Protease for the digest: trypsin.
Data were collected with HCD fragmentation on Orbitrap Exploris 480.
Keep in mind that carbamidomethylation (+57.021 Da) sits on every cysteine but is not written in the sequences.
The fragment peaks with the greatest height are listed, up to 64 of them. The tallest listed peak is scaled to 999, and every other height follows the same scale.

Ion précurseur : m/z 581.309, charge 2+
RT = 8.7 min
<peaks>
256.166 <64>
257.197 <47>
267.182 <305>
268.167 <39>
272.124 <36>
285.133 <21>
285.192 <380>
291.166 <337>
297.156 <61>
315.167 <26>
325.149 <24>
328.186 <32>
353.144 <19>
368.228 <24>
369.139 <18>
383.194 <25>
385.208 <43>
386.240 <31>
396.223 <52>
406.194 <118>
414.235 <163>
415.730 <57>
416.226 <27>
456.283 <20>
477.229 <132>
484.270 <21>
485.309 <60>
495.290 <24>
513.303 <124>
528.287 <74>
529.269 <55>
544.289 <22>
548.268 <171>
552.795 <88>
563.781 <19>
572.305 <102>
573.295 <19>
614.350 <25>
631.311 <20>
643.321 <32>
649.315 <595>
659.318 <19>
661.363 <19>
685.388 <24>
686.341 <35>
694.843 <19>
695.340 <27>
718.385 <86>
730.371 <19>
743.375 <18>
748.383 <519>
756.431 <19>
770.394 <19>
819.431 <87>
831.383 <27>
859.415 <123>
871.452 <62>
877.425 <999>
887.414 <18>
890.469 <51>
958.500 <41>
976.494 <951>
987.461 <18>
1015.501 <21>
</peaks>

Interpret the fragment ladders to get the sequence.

The precursor's neutral mass is 1160.603 Da, given m/z 581.309 and charge 2+.

The y series goes from the C-terminus, and its starting value is water plus a proton (19.018):
y 291.166: +272.148 = an unassigned stretch
y 406.194: +115.028 = D
y 477.229: +71.035 = A
y 548.268: +71.039 = A
y 649.315: +101.047 = T
y 748.383: +99.068 = V
y 877.425: +129.042 = E
y 976.494: +99.069 = V
Last y ion to MH+: 185.12 = a gap that could be G + K

The b-ion series, read from the N-terminus, with a start of 1.007 (one proton):
b 285.192: +284.185 = a gap that could be K + R
b 414.235: +129.043 = E
b 513.303: +99.068 = V
b 614.350: +101.047 = T
b 685.388: +71.038 = A
b 756.431: +71.043 = A
b 871.452: +115.021 = D
b 1015.501: +144.049 = a gap that could be G + S
From: last b ion; to: whole peptide (MH+ - H2O); difference: 128.10 = K

Together the steps give {185.12}VEVTAAD{144.049}K, with each open stretch written as its mass.

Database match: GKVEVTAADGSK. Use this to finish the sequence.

185.12: GK, 185.116 by calculation
144.049: GS, 144.053 by calculation
Total: 1160.604 Da calculated, 1160.603 Da from the precursor.

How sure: almost certain, 99%
Peak labels:
291.17,y3 +GSK
406.19,y4 +D
477.23,y5 +A
548.27,y6 +A
649.32,y7 +T
748.38,y8 +V
877.43,y9 +E
976.49,y10 +V
552.80,y11^2 +K
285.19,b3 +GKV
414.24,b4 +E
513.30,b5 +V
614.35,b6 +T
685.39,b7 +A
756.43,b8 +A
871.45,b9 +D
1015.50,b11 +GS
631.31,y7-H2O
730.37,y8-H2O
859.42,y9-H2O
544.29,y11-NH3^2
267.18,b3-H2O
268.17,b3-NH3
396.22,b4-H2O
495.29,b5-H2O
257.20,a3
386.24,a4
485.31,a5
572.31,precursor-H2O^2
328.19,int(VEV)
456.28,int(KVEV)